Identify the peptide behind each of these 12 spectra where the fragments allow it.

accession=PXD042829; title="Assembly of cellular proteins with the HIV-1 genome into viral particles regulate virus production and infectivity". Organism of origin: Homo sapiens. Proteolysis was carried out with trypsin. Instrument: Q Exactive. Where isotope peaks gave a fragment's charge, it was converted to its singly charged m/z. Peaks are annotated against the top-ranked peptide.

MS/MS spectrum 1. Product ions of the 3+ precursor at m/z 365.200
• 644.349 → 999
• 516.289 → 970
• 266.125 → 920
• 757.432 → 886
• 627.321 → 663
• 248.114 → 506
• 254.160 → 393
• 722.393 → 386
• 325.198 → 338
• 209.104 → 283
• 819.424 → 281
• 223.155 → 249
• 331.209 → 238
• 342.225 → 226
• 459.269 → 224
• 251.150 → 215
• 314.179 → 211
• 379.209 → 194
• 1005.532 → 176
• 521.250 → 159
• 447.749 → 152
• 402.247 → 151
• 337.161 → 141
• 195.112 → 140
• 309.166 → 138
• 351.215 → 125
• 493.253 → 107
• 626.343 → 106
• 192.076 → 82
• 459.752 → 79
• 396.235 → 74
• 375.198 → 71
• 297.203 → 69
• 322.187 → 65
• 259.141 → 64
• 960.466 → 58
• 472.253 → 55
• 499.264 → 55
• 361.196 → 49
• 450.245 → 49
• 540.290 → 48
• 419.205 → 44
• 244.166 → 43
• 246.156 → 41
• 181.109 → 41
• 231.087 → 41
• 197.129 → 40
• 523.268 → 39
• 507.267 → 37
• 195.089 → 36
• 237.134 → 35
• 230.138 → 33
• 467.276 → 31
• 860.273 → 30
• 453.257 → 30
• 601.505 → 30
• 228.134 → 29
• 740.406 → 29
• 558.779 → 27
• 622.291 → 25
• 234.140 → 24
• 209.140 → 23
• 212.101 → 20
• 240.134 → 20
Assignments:
181.11	int(AH-28)
209.10	int(AH)
223.16	int(HL-28)
228.13	int(AK[+27.9949])
230.14	y4(2+)
251.15	int(HL)
266.13	int(GAH)
309.17	b7-18(2+)
314.18	y2-17
322.19	int(AHL)
331.21	y2
337.16	b4
379.21	int(HLQ)
402.25	y3
447.75	y8(2+)
450.25	b5
459.27	y4
499.26	y5-17
516.29	y5
627.32	y6-17
644.35	y6
740.41	y7-17
757.43	y7
1005.53	y10-17
Top candidate: AGAHLQGGAK[+27.9949]R
Certainty: highly likely, 90%
Source protein: Glyceraldehyde-3-phosphate dehydrogenase (GAPDH, P04406)
Position in protein: 108-118
Residues the ladder does not order: A1-A3, K10-R11

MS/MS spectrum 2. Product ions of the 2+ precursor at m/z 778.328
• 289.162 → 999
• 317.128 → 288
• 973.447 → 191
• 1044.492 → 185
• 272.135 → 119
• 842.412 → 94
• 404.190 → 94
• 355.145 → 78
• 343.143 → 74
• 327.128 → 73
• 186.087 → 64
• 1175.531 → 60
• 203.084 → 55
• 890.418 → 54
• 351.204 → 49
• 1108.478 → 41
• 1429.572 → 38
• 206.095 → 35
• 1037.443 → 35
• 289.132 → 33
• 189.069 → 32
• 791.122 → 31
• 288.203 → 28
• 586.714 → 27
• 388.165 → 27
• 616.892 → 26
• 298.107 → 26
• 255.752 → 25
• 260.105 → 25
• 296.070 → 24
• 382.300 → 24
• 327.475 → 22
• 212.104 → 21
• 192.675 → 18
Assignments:
186.09	int(GQ)
189.07	b2
203.08	int(MA)
260.11	int(QM)
272.14	y2-17
289.13	a3
289.16	y2
317.13	b3
388.17	int(GQMA)
404.19	y3
890.42	y9
973.45	y10-64
1037.44	y10
1044.49	y11-64
1108.48	y11
1175.53	y12-64
Top candidate: MGQMAM[+15.9949]GGAMGIN[+0.9840]NR
Certainty: almost certain, 98%
Source protein: Non-POU domain-containing octamer-binding protein (NONO, Q15233)
Position in protein: 384-398
Residues the ladder does not order: M1-G2, G7-I12, N14-R15

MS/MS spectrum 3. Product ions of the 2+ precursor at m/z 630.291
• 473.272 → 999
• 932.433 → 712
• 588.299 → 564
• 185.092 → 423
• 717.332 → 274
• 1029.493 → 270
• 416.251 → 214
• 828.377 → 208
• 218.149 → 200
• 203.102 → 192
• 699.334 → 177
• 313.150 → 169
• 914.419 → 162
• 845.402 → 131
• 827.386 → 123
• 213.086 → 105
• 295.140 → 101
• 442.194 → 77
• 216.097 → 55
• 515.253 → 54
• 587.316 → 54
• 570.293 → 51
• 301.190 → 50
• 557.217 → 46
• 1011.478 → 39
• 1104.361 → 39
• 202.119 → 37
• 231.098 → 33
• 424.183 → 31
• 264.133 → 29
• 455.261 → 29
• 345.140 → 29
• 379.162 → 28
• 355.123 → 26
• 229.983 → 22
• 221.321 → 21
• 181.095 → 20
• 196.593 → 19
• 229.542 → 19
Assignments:
185.09	int(PS)
203.10	a2
213.09	b2-18
216.10	int(SQ)
218.15	y2
231.10	b2
295.14	int(PSQ-18)
301.19	y3-18
313.15	int(PSQ)
345.14	int(SQE)
416.25	y4
442.19	int(PSQE)
455.26	y5-18
473.27	y5
557.22	int(PSQEN[+0.9840])
570.29	y6-18
588.30	y6
699.33	y7-18
827.39	y8-18
828.38	y8-17
845.40	y8
914.42	y9-18
932.43	y9
1011.48	y10-18
1029.49	y10
Top candidate: ETPSQEN[+0.9840]GPTAK
Certainty: almost certain, 98%
Source protein: Protein phosphatase 1G (PPM1G, O15355)
Position in protein: 198-209
Residues the ladder does not order: E1-T2, Q5-E6, P9-T10, A11-K12

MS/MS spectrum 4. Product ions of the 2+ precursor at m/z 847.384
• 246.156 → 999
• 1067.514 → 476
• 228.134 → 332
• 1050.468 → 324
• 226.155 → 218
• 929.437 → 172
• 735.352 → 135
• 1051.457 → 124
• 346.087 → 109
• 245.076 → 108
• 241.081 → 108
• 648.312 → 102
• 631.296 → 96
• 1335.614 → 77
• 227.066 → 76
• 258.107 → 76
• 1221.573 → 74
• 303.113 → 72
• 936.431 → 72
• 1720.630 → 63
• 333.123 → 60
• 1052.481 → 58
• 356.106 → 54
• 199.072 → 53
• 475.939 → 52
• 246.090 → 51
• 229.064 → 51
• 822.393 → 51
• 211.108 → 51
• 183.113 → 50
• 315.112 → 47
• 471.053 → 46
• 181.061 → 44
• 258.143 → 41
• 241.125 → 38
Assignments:
211.11	b2-17
228.13	b2
246.16	y2
303.11	int(MNG)
631.30	y6-17
648.31	y6
735.35	y7
822.39	y8
936.43	y9
1051.46	y10
1221.57	y12
1335.61	y13
Top candidate: INMNGIN[+0.9840]NSSGMVDAR
Certainty: about even, 60%
Competing matches: INMN[+0.9840]GINNSSGMVDAR - less likely, 35%
The peaks do not settle the modification site.
Source protein: Ubiquitin-conjugating enzyme E2 variant 2 (UBE2V2, Q15819)
Position in protein: 86-101

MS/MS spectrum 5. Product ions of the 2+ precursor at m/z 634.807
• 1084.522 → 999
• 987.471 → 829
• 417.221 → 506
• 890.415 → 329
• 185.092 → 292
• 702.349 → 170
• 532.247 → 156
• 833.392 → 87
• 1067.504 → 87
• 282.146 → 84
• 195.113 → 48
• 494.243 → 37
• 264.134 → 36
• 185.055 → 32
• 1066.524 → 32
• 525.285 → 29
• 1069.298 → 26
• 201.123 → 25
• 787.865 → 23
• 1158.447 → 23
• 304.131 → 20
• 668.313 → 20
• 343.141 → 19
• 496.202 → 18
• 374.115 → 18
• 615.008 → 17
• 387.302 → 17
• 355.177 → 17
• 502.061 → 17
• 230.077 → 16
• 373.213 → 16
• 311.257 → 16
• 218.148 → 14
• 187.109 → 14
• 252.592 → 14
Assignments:
185.09	b2
195.11	int(PP)
264.13	b3-18
282.15	b3
343.14	int(PGMG)
417.22	y3
494.24	y9(2+)
532.25	y4
702.35	y6
833.39	y7
890.42	y8
987.47	y9
1067.50	y10-17
1084.52	y10
Top candidate: SPPPGMGLN[+0.9840]QNR
Certainty: highly likely, 90%
Competing matches: SPPPGMGLNQN[+0.9840]R - less likely, 10%
The peaks do not settle the modification site.
Source protein: Splicing factor, proline- and glutamine-rich (SFPQ, P23246)
Position in protein: 33-44
Residues the ladder does not order: S1-P2, G7-L8, Q10-R12

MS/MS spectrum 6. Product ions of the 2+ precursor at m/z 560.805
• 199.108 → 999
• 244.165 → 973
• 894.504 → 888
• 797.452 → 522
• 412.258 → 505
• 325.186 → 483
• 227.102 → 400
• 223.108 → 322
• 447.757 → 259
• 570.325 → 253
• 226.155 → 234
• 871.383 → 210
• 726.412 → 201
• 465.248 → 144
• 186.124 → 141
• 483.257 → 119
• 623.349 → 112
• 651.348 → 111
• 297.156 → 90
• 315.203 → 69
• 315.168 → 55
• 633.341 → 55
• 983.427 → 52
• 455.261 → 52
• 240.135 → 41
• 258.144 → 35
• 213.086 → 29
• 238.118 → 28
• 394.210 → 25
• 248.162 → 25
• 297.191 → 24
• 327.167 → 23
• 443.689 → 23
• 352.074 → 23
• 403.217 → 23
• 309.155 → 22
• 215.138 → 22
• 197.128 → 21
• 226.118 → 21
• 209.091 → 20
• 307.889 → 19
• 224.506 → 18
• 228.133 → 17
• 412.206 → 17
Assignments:
199.11	a2
209.09	b2-18
226.16	y2-18
227.10	b2
228.13	int(AK[+27.9949])
240.14	int(APA)
244.17	y2
297.16	int(AK[+27.9949]S-18)
297.19	y3-18
315.17	int(AK[+27.9949]S)
315.20	y3
325.19	int(PAK[+27.9949])
327.17	int(SAPA)
412.26	y4
447.76	y9(2+)
483.26	int(PAK[+27.9949]SA)
570.33	y6
726.41	y7
797.45	y8
894.50	y9
Top candidate: PEPAK[+27.9949]SAPAPK
Certainty: highly likely, 90%
Residues the ladder does not order: P1-E2, S6-A7, P10-K11

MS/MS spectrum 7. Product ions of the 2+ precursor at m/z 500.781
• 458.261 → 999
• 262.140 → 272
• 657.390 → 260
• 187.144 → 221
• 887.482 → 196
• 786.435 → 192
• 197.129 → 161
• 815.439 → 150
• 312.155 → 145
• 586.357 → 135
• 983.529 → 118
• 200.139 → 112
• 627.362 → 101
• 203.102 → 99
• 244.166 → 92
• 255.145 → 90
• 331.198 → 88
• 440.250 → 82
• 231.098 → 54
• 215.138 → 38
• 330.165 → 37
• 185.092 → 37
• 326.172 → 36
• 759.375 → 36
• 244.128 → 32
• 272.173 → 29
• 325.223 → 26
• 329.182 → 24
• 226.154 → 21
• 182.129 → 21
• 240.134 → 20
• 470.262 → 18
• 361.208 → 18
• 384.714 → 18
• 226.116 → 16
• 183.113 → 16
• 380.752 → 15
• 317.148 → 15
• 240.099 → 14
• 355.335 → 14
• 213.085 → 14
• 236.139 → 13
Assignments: none made
Top candidate: no reliable match

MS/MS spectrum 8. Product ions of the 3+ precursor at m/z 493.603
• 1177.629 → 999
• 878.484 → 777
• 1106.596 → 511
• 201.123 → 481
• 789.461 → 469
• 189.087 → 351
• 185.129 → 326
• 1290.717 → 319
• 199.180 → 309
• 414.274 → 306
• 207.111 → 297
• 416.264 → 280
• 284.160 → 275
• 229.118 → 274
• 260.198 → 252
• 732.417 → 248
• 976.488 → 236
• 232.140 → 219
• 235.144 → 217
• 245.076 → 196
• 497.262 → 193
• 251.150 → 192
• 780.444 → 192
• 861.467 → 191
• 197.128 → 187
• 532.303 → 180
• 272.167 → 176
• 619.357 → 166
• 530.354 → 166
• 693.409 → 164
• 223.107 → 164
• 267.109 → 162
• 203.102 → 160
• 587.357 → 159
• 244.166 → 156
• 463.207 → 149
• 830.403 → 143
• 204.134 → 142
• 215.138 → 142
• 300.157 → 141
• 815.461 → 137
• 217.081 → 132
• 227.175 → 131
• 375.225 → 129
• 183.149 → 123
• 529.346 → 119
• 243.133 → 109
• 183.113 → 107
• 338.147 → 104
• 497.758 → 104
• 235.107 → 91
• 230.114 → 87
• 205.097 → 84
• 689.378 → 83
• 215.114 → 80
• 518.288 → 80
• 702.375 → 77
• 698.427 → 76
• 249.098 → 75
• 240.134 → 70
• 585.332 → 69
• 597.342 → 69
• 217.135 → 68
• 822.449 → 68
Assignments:
189.09	b2
215.11	y2-17
232.14	y2
284.16	b3-18
300.16	int(ALD)
375.23	y6(2+)
497.26	y8(2+)
532.30	y4-17
689.38	y12(2+)
732.42	y6-17
878.48	y7
976.49	y8-17
1106.60	y9
1177.63	y10
1290.72	y11
Top candidate: TSLALDESLFR[+14.0157]GR
Certainty: more likely than not, 80%

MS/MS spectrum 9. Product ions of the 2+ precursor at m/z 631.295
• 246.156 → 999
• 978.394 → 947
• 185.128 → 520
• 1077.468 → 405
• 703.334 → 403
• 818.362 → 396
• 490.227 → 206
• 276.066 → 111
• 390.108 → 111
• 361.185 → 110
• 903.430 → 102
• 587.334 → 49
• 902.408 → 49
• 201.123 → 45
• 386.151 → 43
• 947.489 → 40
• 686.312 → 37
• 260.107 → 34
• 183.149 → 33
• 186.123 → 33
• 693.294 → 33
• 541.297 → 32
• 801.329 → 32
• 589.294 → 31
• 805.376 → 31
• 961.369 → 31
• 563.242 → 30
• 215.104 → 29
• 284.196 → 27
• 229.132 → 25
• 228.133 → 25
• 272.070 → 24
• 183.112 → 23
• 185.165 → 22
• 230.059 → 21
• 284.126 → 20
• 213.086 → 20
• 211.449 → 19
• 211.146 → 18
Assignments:
185.13	b2
229.13	y2-17
246.16	y2
260.11	int(VC[+57.0215])
276.07	int(C[+57.0215]D)
284.20	b3
361.19	y3
390.11	int(C[+57.0215]DN)
490.23	y4
589.29	y5
686.31	y6-17
703.33	y6
801.33	y7-17
818.36	y7
961.37	y8-17
978.39	y8
1077.47	y9
Top candidate: ALVC[+57.0215]DNVEDAR
Certainty: almost certain, 99%
Source protein: Structural maintenance of chromosomes protein 1A (SMC1A, Q14683)
Position in protein: 616-626
Cleavage: one end was not made by the enzyme
Residues the ladder does not order: A1-L2, A10-R11

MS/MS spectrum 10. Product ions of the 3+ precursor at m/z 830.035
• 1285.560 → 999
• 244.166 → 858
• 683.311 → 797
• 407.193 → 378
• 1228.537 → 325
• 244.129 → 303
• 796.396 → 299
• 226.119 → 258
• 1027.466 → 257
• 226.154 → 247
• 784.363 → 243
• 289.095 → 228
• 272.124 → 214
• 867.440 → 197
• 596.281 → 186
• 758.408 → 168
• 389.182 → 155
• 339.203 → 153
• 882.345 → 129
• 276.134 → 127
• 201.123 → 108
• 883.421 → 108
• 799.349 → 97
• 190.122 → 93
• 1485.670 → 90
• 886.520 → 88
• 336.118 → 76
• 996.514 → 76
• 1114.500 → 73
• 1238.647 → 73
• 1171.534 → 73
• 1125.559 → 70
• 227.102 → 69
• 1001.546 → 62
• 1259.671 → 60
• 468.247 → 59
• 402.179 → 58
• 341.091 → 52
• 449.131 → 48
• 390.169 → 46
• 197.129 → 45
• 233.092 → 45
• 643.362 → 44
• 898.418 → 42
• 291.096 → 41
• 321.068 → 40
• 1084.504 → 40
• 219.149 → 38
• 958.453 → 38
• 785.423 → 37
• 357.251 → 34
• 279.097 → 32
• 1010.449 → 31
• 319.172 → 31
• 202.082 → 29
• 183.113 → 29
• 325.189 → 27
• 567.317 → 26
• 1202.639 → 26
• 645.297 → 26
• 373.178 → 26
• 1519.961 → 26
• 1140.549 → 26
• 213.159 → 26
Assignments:
226.15	y2-18
244.17	y2
279.10	b2
336.12	b3
357.25	y3
886.52	y8
1001.55	y9
1027.47	y17(2+)
Top candidate: YN[+0.9840]GVFQEC[+57.0215]C[+57.0215]QAEDKGAC[+57.0215]LLPK
Certainty: highly likely, 90%
Source protein: Albumin (ALB, P02769)
Position in protein: 184-204
Residues the ladder does not order: Y1-N2, F5-E12, K14-L18, P20-K21

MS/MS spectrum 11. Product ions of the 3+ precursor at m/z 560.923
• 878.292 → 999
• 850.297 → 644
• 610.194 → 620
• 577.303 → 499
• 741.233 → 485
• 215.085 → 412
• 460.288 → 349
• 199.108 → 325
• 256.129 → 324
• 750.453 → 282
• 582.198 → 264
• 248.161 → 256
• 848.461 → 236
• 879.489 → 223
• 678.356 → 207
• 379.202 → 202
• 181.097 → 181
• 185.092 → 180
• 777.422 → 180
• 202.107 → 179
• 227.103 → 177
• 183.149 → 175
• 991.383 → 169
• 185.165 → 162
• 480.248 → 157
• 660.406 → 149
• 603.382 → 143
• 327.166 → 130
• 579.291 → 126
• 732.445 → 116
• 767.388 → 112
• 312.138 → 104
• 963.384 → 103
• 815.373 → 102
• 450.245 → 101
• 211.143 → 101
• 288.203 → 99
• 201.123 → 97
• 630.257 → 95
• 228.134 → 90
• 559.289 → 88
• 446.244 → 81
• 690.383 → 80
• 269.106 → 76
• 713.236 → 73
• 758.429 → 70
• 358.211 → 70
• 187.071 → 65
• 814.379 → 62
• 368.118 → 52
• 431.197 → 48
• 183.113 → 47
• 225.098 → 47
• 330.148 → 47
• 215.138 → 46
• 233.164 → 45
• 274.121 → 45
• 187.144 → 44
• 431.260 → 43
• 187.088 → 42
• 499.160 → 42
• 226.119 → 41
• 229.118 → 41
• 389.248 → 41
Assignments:
181.10	y3-18(2+)
215.09	a2
248.16	y2
312.14	int(PTM-18)
330.15	int(PTM)
368.12	int(DDH)
379.20	y3
431.20	int(PTMT)
480.25	y4
499.16	int(DDHM)
559.29	y5-18
577.30	y5
582.20	a5
610.19	b5
690.38	y6
713.24	a6
741.23	b6
850.30	a7
878.29	b7
963.38	a8
991.38	b8
Top candidate: C[+39.9949]VDDHMHLIPTMTK
Certainty: more likely than not, 70%

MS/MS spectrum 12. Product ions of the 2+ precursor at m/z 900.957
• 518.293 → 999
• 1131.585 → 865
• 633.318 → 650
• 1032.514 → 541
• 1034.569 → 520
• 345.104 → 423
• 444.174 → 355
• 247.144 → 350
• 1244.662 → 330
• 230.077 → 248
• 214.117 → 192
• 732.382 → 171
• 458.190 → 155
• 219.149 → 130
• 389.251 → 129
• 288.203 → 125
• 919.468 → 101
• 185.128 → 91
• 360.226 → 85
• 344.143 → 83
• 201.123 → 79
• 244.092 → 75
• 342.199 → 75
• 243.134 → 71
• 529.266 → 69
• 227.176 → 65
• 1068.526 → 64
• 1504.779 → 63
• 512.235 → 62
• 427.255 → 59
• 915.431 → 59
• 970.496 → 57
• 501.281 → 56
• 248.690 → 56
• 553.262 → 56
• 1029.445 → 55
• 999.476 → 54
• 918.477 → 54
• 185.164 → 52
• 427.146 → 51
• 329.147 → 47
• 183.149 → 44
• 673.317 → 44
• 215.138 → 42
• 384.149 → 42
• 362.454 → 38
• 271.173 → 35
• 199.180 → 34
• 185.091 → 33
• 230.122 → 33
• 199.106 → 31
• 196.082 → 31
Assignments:
199.18	int(II-28)
214.12	b2
215.14	int(TL)
227.18	int(II)
230.08	int(ND)
271.17	y2-17
288.20	y2
329.15	b3
344.14	int(DDI)
345.10	int(NDD)
389.25	y3
427.15	b4-17
444.17	b4
458.19	int(NDDI)
518.29	y4
633.32	y5
732.38	y6
918.48	y7
1032.51	y8
1131.59	y9
1244.66	y10
Top candidate: VNDDIIVNWVN[+0.9840]ETLR
Certainty: almost certain, 99%
Source protein: Plastin-2 (LCP1, P13796)
Position in protein: 516-530
Residues the ladder does not order: V1-N2, L14-R15